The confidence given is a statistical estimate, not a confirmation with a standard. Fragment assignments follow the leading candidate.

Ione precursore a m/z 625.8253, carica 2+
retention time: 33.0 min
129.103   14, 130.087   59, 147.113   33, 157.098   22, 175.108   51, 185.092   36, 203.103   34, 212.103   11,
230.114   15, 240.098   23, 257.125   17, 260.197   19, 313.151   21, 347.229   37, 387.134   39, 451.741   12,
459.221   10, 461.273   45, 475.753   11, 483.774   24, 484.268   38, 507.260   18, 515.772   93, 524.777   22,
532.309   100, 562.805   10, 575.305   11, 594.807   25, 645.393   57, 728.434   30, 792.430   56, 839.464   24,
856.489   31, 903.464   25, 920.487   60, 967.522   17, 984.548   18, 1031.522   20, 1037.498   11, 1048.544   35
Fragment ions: 147.113 [y1+], 260.197 [y2+], 347.229 [y3+], 461.273 [y4+], 532.309 [y5+], 645.393 [y6+], 792.430 [y7+], 920.487 [y8+], 1048.544 [y9+], 524.777 [y9++], 575.305 [y10++], 203.103 [b2+], 459.221 [b4+], 129.103 [y1-H2O+], 130.087 [y1-NH3+], 728.434 [y7-CH4SO+], 856.489 [y8-CH4SO+], 903.464 [y8-NH3+], 451.741 [y8-H2O++], 984.548 [y9-CH4SO+], 1031.522 [y9-NH3+], 515.772 [y9-H2O++], 185.092 [b2-H2O+], 313.151 [b3-H2O+], 175.108 [a2+], 212.103 [int(TQ-H2O)], 230.114 [int(TQ)], 257.125 [int(QQ)]
Suggested sequence: TTQQM[Oxidation]IANSLK - high, 99%
Modifications: oxidation on M5 | Calculated monoisotopic mass: 1249.6336 Da | Species: Homo sapiens | Neutral mass: 1249.636 Da

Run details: In terms of species, the sample is from Homo sapiens. Fragmentation by HCD.